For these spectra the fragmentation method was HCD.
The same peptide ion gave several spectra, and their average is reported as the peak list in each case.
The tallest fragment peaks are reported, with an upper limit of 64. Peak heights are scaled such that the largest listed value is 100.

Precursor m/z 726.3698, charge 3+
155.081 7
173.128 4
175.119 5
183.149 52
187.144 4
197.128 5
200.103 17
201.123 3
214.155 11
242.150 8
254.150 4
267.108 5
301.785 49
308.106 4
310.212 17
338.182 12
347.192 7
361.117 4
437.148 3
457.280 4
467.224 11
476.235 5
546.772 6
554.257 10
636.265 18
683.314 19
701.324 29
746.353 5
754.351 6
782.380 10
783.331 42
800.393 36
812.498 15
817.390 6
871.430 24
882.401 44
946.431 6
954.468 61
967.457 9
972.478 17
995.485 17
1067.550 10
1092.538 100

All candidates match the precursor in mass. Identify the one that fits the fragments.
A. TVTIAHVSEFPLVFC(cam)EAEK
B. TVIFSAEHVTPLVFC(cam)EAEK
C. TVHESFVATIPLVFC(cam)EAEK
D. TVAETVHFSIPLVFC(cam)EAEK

Answer: C

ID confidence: confident
Peak assignments: y3 (347.192), y4 (476.235), y5 (636.265), y6 (783.331), y7 (882.401), y8 (995.485), y9 (1092.538), y9^2 (546.772), b2 (201.123), b3 (338.182), b4 (467.224), b5 (554.257), b6 (701.324), b7 (800.393), b8 (871.430), b9 (972.478), b6-18 (683.314), b7-18 (782.380), b9-18 (954.468), b10-18 (1067.550), a2 (173.128), HE internal (267.108), FC(cam) internal (308.106), PLV internal (310.212), C(cam)EA internal (361.117), FC(cam)E internal (437.148), PLVF internal (457.280), PLVFC(cam)E internal (746.353)